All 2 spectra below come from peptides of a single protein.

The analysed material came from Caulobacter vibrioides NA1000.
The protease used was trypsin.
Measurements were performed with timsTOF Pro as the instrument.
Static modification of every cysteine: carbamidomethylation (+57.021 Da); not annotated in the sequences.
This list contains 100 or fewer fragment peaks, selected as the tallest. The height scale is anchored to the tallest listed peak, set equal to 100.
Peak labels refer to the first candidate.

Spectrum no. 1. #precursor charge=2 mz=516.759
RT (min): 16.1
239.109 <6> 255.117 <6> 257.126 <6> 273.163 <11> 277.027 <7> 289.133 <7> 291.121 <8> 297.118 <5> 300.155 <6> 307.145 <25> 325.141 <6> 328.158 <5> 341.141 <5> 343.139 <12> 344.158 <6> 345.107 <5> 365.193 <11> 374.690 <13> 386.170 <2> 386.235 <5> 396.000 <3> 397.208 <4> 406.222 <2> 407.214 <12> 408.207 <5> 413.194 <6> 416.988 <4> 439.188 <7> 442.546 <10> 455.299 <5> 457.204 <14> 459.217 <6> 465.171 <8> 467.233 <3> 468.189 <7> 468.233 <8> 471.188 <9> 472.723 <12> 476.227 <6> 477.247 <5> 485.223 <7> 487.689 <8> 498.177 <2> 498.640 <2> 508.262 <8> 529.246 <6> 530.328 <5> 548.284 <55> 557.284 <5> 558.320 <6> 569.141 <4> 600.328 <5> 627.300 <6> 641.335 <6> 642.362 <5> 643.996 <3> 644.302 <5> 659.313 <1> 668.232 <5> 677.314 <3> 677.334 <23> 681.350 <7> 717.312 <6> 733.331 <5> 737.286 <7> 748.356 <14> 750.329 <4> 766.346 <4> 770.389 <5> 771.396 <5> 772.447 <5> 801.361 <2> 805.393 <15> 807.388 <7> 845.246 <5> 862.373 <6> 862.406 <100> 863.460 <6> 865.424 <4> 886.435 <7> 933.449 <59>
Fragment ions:
y2 307.145
y4 477.247
y5 548.284
y6 677.334
y7 748.356
y7²⁺ 374.690
y8 805.393
y9 862.406
y10 933.449
y10²⁺ 467.233
b8 627.300
y2-H2O 289.133
y6-H2O 659.313
int AGGA 257.126
Assignment: VAGGAEAAVCK (99%)

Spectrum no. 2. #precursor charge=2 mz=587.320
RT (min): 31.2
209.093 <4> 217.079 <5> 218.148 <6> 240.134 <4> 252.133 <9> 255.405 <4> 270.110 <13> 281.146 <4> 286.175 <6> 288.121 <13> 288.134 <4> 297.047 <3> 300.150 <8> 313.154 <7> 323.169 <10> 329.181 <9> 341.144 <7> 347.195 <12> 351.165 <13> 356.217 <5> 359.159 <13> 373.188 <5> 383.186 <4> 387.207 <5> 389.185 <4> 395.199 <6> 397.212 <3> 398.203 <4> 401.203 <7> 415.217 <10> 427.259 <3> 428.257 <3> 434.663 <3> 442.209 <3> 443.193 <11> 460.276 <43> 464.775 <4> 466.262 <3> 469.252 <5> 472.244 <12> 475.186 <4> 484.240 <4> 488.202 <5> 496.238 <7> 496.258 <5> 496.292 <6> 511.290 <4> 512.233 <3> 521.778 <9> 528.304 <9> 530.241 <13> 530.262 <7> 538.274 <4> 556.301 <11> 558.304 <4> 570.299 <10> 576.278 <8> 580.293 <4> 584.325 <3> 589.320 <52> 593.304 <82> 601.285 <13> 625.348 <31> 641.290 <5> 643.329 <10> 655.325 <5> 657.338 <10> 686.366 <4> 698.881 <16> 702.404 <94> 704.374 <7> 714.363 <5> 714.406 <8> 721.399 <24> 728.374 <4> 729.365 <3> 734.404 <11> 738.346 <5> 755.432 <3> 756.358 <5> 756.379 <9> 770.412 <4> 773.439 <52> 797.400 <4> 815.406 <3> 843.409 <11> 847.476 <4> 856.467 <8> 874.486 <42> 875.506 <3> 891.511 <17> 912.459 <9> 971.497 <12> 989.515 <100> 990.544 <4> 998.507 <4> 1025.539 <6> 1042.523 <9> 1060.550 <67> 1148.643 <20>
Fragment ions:
y2 218.148
y3 347.195
y4 460.276
y5 589.320
y6 702.404
y7 773.439
y8 874.486
y9 989.515
y10 1060.550
b4 401.203
b5 472.244
b7 714.363
y3-H2O 329.181
y7-H2O 755.432
y8-H2O 856.467
y9-H2O 971.497
y10-H2O²⁺ 521.778
a7 686.366
int ADT-H2O 270.110
int TAL 286.175
int ADT 288.121
int LEL 356.217
int TALE 415.217
Assignment: IADTALELEAK (99%)

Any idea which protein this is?
3-oxoacyl-[acyl-carrier-protein] synthase 2 (CCNA_01750, A0A0H3CA77).

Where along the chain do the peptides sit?
IADTALELEAK (128-138), VAGGAEAAVCK (200-210).

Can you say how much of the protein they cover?
Sequence coverage is 5% (22 of 426 residues).